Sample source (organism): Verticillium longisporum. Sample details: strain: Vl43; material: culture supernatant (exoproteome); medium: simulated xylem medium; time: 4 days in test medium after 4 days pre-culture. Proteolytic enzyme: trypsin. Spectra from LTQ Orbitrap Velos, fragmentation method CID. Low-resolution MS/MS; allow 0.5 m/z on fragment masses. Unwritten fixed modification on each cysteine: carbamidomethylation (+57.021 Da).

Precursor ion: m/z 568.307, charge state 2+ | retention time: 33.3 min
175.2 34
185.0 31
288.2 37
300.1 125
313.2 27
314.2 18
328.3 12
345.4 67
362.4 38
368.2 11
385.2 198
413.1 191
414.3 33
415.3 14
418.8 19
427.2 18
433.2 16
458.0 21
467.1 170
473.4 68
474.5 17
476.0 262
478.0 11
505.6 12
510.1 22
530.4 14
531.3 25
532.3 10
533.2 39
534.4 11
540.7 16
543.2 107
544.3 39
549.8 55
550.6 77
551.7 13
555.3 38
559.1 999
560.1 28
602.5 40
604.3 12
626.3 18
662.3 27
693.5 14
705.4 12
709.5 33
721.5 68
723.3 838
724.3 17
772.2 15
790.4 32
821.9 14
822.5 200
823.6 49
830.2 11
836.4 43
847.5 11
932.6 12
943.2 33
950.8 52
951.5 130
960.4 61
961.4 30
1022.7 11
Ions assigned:
ion	m/z
y6+	555.3
y8+	723.3
y8++	362.4
y9+	836.4
y10+	951.5
b2+	185.0
b3+	300.1
b4+	413.1
b5+	510.1
b8+	709.5
b9+	822.5
a4+	385.2
precursor-H2O++	559.1
b4+ 13C	414.3
y8+ 13C	724.3
b9+ 13C	823.6
Candidate sequences:
1. LADLPAGAIASH | confident
Modifications: none
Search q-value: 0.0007
Stretches of unproven order: L1-A2, G7-A8, A10-H12